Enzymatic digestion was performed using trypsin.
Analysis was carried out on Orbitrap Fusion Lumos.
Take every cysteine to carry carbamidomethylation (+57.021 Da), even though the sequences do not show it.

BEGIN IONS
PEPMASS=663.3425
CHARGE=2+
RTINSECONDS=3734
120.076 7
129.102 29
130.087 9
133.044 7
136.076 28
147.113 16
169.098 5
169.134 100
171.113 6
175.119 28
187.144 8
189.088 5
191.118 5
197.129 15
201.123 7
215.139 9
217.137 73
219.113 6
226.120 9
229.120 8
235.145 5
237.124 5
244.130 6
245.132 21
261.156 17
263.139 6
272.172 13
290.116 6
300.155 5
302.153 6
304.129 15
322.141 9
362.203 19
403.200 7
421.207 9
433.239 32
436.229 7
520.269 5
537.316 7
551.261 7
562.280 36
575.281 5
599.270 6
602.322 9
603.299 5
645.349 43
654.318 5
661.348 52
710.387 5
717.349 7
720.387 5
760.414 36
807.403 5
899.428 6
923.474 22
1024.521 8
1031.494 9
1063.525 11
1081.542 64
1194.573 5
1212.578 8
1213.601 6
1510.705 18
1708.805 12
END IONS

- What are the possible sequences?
  LMGTYVVEATNK (99%)

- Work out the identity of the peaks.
  y1-18 at 129.10, y1-17 at 130.09, Imm-Y at 136.08, y1 at 147.11, VE-28 internal at 201.12, a2 at 217.14, VE internal at 229.12, YV-28 internal at 235.15, y2-17 at 244.13, b2 at 245.13, y2 at 261.16, YV internal at 263.14, MGT internal at 290.12, VEA internal at 300.16, b3 at 302.15, y3 at 362.20, b4 at 403.20, GTYV internal at 421.21, y4 at 433.24, y5 at 562.28, y6 at 661.35, y7 at 760.41, y8 at 923.47, y9 at 1024.52, y10-18 at 1063.53, y10 at 1081.54, y11-18 at 1194.57, y11 at 1212.58